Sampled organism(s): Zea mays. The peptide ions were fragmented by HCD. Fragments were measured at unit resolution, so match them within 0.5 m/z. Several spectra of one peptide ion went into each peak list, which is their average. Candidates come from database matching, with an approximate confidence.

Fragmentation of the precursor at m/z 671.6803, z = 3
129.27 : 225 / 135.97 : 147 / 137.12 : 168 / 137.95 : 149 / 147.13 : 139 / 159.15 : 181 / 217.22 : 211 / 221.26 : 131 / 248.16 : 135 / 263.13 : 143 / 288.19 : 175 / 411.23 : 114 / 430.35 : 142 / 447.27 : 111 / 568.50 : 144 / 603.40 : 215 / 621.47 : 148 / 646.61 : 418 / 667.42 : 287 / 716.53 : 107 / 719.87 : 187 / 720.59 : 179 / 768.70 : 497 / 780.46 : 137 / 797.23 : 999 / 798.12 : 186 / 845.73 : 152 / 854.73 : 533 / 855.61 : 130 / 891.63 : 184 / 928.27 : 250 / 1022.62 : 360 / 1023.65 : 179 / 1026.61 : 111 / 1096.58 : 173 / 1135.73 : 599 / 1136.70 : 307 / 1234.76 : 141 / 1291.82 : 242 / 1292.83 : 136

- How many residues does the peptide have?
  The peptide is 18 residues long.

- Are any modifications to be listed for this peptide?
  No.

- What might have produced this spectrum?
  GTFDGPFGVIMNRPLYTK
Confidence: confident

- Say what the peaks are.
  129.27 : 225 [y1-H2O] / 135.97 : 147 [?] / 137.12 : 168 [?] / 137.95 : 149 [?] / 147.13 : 139 [y1] / 159.15 : 181 [b2] / 217.22 : 211 [?] / 221.26 : 131 [?] / 248.16 : 135 [y2] / 263.13 : 143 [?] / 288.19 : 175 [b3-H2O or b6^2] / 411.23 : 114 [y3] / 430.35 : 142 [?] / 447.27 : 111 [?] / 568.50 : 144 [y9^2] / 603.40 : 215 [y5-H2O] / 621.47 : 148 [y5] / 646.61 : 418 [y11^2] / 667.42 : 287 [?] / 716.53 : 107 [?] / 719.87 : 187 [y12^2] / 720.59 : 179 [?] / 768.70 : 497 [y13^2] / 780.46 : 137 [?] / 797.23 : 999 [y14^2] / 798.12 : 186 [?] / 845.73 : 152 [y15-H2O^2] / 854.73 : 533 [y15^2] / 855.61 : 130 [?] / 891.63 : 184 [y7] / 928.27 : 250 [y16^2] / 1022.62 : 360 [y8] / 1023.65 : 179 [y8 isotope] / 1026.61 : 111 [?] / 1096.58 : 173 [?] / 1135.73 : 599 [y9] / 1136.70 : 307 [y9 isotope] / 1234.76 : 141 [y10] / 1291.82 : 242 [y11] / 1292.83 : 136 [y11 isotope]

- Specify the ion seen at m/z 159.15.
  The peak at m/z 159.15 belongs to b2, i.e. the first 2 residues (GT), charge 1+.

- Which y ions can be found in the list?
  y1, y2, y3, y5, y7, y8, y9, y10, y11, y12, y13, y14, y15 and y16.

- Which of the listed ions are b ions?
  b2.

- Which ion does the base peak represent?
  The peak at m/z 797.23 comes from y14^2, that is, the last 14 residues (GPFGVIMNRPLYTK), charge 2+.